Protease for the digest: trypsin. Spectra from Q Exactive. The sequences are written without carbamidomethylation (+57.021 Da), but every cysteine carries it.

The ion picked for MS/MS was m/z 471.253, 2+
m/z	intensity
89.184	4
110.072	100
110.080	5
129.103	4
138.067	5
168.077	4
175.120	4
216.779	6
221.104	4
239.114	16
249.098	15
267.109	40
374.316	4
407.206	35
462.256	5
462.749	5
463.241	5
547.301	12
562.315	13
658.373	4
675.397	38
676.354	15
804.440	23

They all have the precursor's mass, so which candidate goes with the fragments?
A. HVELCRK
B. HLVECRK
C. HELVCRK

C, peptide HELVCRK.

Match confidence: confident
Explained peaks: y3 463.241, y4 562.315, y5 675.397, y6 804.440, b2 267.109, y1-H2O 129.103, y5-NH3 658.373, b2-H2O 249.098, a2 239.114, imm(H) 110.072